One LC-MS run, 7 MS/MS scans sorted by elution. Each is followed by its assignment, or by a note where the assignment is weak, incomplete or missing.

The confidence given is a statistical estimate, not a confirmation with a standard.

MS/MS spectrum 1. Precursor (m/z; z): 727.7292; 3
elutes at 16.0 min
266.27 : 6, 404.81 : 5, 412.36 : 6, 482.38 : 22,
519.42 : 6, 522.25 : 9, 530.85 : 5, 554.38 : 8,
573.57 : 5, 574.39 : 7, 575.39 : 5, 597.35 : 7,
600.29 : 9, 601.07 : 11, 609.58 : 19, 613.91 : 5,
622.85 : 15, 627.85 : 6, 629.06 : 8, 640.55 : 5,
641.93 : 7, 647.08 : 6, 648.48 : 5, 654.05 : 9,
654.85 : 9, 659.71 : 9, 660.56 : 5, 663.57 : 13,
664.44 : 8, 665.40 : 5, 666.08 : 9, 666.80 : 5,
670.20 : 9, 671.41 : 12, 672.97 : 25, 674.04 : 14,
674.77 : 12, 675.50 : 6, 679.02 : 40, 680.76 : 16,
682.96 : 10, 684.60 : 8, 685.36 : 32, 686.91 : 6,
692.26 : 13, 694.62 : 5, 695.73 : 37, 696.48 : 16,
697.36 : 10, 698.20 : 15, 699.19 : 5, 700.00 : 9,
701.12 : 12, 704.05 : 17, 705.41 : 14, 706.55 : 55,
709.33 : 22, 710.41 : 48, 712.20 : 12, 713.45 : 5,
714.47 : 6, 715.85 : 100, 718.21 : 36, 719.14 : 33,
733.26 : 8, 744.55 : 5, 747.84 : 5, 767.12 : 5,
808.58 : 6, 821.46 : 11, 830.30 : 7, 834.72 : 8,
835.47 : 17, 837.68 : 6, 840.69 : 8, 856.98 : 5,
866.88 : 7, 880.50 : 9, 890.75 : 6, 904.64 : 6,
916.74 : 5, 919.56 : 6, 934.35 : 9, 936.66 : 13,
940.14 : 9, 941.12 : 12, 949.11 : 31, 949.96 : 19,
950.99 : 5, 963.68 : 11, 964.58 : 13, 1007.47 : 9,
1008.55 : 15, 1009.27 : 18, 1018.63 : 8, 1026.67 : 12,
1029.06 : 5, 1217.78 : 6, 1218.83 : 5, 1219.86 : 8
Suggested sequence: KGQHAAEIQPLAQSHATKHK picked at isotope +1
Chance of being right: 0.98
Peaks accounted for: y3 = 412.36, y7 = 808.58, y8 = 936.66, y9 = 1007.47, y11 = 1217.78, y11^2 = 609.58, y17^2 = 934.35, y19^2 = 1026.67, b5 = 522.25, b8 = 835.47, b9 = 963.68, b9^2 = 482.38, b10^2 = 530.85, b12^2 = 622.85, b13^2 = 686.91, b18^2 = 949.11, b7-NH3 = 705.41, b18-H2O^2 = 940.14, b19-H2O^2 = 1008.55, y11 13C = 1218.83

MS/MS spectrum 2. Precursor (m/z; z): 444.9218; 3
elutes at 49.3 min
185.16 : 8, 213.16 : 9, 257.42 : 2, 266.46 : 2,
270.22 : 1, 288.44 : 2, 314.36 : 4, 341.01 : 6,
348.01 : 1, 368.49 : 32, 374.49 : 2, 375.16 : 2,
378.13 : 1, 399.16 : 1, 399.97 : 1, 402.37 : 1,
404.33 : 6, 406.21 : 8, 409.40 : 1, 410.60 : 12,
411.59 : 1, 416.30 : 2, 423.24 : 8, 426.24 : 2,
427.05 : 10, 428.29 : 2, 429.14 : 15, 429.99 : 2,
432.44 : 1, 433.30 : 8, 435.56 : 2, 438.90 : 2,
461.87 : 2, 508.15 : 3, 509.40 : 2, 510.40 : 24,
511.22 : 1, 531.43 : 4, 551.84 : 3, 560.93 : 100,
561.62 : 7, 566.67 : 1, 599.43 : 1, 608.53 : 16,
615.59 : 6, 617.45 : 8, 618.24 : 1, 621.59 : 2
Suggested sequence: VLTPDLYN[Deamidated]KLR
Chance of being right: 0.99
Peaks accounted for: y4 = 531.43, y4^2 = 266.46, y6^2 = 404.33, y7^2 = 461.87, y8^2 = 510.40, y9^2 = 560.93, y10^2 = 617.45, b2 = 213.16, b3 = 314.36, y9-H2O^3 = 368.49, y10-H2O^2 = 608.53, a2 = 185.16

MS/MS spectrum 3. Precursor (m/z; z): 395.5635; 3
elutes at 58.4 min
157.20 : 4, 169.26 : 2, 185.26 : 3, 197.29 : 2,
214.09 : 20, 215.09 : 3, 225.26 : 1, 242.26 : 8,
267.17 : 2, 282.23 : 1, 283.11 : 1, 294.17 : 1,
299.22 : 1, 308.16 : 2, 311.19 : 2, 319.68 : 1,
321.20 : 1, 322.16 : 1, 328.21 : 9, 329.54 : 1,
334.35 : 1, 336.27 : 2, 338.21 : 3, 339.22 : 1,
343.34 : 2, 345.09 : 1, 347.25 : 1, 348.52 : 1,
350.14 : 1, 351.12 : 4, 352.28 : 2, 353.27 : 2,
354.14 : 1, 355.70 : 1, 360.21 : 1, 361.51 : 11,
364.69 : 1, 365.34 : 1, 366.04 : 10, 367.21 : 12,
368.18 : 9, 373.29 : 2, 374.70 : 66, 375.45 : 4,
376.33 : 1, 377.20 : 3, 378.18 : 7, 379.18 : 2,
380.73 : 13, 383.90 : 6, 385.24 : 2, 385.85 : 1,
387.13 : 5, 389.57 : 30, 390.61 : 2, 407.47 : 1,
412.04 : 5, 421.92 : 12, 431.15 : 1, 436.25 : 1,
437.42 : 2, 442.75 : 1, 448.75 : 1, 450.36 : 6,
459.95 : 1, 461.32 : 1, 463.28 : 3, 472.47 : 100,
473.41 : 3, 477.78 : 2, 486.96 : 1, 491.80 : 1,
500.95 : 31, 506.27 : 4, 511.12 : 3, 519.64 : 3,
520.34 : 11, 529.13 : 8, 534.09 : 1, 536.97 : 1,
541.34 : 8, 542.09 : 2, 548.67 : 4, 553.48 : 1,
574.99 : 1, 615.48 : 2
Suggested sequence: [Carbamidomethyl]-ALTGGIAHLFK
Chance of being right: 0.40
Peaks accounted for: y8^2 = 421.92, y9^2 = 472.47, b2 = 242.26, b8-H2O^2 = 380.73, a2 = 214.09

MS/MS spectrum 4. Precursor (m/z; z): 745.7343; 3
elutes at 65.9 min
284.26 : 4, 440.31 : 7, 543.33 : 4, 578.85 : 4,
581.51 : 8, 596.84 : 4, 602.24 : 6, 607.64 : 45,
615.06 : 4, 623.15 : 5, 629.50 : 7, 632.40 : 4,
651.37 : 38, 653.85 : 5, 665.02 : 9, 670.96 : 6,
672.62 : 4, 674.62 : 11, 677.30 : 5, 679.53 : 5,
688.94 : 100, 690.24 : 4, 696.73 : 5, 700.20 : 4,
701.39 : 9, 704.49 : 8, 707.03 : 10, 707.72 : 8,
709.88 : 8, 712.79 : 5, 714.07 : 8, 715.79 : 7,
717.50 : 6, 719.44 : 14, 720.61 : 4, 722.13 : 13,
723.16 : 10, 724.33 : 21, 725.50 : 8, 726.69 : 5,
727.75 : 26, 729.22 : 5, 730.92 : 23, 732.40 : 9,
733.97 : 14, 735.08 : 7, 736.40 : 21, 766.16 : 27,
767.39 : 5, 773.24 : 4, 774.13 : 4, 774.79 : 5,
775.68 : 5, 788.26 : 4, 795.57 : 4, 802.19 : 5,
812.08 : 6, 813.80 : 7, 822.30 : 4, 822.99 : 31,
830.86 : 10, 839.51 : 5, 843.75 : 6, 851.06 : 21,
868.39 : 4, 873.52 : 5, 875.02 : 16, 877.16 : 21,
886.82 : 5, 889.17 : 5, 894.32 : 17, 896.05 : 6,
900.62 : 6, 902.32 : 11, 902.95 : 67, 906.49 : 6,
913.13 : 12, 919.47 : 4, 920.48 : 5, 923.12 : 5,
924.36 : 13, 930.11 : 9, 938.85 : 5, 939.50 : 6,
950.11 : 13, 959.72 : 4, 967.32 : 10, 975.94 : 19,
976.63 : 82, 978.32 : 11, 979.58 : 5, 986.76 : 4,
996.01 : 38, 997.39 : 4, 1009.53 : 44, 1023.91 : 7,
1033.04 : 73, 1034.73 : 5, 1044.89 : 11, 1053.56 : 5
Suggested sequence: AVLFC[Carbamidomethyl]LSDDKRQ[Deamidated]IIVEEAK
Chance of being right: 0.55
Alternatives: AVLFC[Carbamidomethyl]LSDDKRQIIVEEAK picked at isotope +1 (confidence 0.35)
Peaks accounted for under the best match: y10^2 = 607.64, y14^2 = 822.99, y15^2 = 902.95, y16^2 = 976.63, y16^3 = 651.37, y17^2 = 1033.04, b3 = 284.26, b6 = 704.49, b8 = 906.49, b14^2 = 830.86, b17^2 = 1009.53, b18^2 = 1044.89, y12-H2O^2 = 714.07

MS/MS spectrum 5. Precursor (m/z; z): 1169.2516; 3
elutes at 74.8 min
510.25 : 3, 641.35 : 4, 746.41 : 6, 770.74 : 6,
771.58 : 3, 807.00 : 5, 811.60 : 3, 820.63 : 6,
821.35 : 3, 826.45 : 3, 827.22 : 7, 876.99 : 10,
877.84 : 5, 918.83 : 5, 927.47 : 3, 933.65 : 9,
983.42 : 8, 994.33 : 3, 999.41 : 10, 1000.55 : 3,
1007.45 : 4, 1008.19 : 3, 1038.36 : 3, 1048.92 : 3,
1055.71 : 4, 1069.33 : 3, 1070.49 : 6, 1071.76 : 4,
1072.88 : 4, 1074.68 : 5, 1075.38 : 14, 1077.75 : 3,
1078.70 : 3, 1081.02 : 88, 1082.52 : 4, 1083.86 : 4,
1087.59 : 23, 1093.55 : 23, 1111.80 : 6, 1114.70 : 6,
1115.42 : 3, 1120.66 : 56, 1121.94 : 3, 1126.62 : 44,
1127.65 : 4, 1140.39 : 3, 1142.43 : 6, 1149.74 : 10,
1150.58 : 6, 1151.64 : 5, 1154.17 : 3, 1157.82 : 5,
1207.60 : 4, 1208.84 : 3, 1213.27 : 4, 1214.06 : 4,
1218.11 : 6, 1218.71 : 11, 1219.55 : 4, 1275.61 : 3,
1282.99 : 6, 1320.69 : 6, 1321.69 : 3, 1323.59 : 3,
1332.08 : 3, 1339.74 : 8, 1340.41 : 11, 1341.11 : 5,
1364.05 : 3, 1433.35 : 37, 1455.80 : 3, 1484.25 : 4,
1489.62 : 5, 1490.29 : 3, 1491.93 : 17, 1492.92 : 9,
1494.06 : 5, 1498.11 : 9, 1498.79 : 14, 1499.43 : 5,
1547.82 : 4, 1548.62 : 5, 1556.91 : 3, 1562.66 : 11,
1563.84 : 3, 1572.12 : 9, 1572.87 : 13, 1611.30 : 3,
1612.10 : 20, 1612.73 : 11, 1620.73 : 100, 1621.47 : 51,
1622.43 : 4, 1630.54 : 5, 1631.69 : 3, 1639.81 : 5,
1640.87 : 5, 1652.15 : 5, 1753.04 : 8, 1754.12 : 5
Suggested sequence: AGHPFMWNEHLGYVLTC[Carbamidomethyl]PSNLGTGLRGGVHVK picked at isotope +1
Chance of being right: 0.20
Alternatives: AGHPFMWN[Deamidated]EHLGYVLTC[Carbamidomethyl]PSNLGTGLRGGVHVK (confidence 0.15); AGHPFMWNEHLGYVLTC[Carbamidomethyl]PSN[Deamidated]LGTGLRGGVHVK (confidence 0.10)
Peaks accounted for under the best match: y15 = 1491.93, y16^2 = 826.45, y18^2 = 933.65, y21^2 = 1093.55, y22^2 = 1149.74, y23^2 = 1218.11, y25^2 = 1339.74, y27^2 = 1498.11, y27^3 = 999.41, y28^2 = 1572.12, y29^2 = 1620.73, y30^3 = 1126.62, b5 = 510.25, b6 = 641.35, b9 = 1070.49, b10 = 1207.60, b14 = 1639.81, b16^2 = 927.47, b17^2 = 1007.45, b30^3 = 1087.59, b30-H2O^2 = 1621.47, y17^2 or b15^2 = 876.99, y29^3 or y11 = 1081.02, y15 13C = 1492.92, b14 13C = 1640.87

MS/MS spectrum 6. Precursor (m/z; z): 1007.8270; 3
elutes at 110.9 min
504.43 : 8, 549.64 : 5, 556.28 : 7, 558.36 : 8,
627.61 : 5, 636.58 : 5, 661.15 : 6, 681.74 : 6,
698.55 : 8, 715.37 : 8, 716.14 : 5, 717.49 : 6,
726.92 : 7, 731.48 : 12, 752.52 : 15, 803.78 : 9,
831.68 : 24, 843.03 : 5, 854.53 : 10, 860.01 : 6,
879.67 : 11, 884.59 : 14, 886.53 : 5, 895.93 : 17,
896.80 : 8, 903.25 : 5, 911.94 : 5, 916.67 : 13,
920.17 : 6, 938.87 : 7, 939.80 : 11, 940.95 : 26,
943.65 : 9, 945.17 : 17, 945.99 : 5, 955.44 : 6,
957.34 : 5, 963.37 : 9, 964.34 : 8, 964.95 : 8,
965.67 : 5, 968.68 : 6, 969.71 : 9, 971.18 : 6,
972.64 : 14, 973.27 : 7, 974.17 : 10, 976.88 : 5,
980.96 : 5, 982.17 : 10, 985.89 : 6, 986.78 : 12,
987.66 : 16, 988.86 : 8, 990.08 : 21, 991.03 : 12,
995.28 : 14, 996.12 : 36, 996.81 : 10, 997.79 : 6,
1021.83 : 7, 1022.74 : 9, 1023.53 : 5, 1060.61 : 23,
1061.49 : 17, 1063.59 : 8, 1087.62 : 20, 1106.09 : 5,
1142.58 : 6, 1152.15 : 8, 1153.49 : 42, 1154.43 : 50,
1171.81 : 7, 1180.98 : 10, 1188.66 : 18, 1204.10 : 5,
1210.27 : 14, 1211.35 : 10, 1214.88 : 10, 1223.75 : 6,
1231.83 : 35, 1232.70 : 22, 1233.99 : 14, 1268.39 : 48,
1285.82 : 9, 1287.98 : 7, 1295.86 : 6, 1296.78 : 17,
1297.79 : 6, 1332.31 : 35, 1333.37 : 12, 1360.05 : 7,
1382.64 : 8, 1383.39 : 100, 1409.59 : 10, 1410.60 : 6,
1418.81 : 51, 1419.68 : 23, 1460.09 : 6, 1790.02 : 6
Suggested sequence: NAATEDLWESLESASGKPIAAVMNTWTK picked at isotope +1
Chance of being right: 0.85
Peaks accounted for: y7 = 879.67, y11 = 1231.83, y14^2 = 752.52, y19^2 = 996.12, y20^2 = 1060.61, y21^2 = 1153.49, y22^2 = 1210.27, y24^2 = 1332.31, y25^2 = 1382.64, y27^3 = 969.71, b7 = 715.37, b17 = 1790.02, y16^2 or b16^2 = 831.68, y18-H2O^2 or b18^2 = 943.65, y11 13C = 1232.70

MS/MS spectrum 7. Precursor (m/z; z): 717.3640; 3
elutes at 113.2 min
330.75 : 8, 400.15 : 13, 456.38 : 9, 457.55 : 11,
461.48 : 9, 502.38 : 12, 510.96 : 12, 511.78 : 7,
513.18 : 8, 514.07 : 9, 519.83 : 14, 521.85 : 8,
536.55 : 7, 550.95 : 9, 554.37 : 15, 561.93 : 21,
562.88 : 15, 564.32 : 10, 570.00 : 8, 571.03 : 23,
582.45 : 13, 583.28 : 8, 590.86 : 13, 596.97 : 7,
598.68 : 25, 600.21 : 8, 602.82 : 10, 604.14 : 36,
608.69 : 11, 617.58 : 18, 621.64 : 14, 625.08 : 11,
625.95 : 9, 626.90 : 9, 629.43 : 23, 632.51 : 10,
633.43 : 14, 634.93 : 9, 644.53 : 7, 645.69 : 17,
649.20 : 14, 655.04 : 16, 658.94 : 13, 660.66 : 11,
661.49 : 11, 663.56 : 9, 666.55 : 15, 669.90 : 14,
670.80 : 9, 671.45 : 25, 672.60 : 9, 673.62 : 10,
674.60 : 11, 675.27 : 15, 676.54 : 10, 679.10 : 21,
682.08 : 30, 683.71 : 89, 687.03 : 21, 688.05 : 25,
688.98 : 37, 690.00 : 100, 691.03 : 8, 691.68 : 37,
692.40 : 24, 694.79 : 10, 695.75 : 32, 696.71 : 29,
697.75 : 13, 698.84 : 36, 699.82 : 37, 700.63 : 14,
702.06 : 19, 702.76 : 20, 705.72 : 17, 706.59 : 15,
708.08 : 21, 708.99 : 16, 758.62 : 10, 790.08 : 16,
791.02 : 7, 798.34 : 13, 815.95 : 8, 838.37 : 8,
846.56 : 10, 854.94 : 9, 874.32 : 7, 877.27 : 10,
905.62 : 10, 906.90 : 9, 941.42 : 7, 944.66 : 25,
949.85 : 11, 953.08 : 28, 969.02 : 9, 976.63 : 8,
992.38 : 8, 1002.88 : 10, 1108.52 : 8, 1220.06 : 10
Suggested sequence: [Carbamidomethyl]-YMNSGPVVAMVWEGLNVVK
Chance of being right: 0.35
Peaks accounted for: y6 = 629.43, y7 = 758.62, y8 = 944.66, b9 = 976.63, b11^2 = 604.14, b14^2 = 790.08, b15^2 = 846.56, b17^2 = 953.08, b10^2 or y5-H2O = 554.37

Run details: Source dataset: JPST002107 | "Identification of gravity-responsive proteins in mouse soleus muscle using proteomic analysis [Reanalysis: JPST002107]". The sample was prepared from Mus musculus. Protease: trypsin. For these measurements the instrument was LTQ Orbitrap Elite and fragmentation was done by CID. Low-resolution MS/MS; allow 0.5 m/z on fragment masses.